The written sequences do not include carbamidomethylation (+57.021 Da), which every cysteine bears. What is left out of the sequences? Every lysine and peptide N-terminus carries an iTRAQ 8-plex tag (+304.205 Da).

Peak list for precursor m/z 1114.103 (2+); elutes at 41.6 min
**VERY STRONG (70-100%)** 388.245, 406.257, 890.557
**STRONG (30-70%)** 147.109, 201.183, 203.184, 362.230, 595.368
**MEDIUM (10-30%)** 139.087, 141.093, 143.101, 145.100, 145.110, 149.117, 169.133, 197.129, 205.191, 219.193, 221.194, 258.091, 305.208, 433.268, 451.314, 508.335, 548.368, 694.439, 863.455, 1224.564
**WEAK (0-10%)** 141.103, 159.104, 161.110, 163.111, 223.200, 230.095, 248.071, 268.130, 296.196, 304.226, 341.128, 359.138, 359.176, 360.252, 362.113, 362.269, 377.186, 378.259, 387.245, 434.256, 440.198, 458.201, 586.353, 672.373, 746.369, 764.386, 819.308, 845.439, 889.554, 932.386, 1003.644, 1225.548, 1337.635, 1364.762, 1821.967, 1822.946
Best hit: TPCTVSCNIPVVSGK (almost certain)
PTMs: only the fixed ones | Molecular formula: C81[13C]14H163N25[15N]2O29S2 | Calculated mass: 2226.1962 Da | Matched intensity: 35% | Backbone bonds with an ion: 9 of 14 | Residues whose order the peaks leave open: P2-T4, S6-N8, P10-V11
Peak labels:
| m/z | ion |
|---|---|
| 296.20 | internal-PVV |
| 305.21 | whole tag |
| 341.13 | internal-PCT-H2O |
| 359.14 | internal-PCT |
| 362.11 | internal-SCN |
| 378.26 | a1 |
| 406.26 | b1 |
| 451.31 | y1 |
| 508.34 | y2 |
| 595.37 | y3 |
| 694.44 | y4 |
| 746.37 | b4-H2O |
| 764.39 | b4 |
| 845.44 | b5-H2O |
| 863.46 | b5 |
| 890.56 | y6 |
| 1003.64 | y7 |
| 1224.56 | b8 |
| 1337.64 | b9 |
| 1364.76 | y10 |
| 1821.97 | y14 |

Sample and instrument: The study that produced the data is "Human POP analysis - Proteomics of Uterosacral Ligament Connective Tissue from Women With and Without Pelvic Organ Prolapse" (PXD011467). Organism(s): Homo sapiens. Sample conditions: material: uterosacral ligament connective tissue. The peptides result from digestion with trypsin. The experiment used Q Exactive as its mass spectrometer.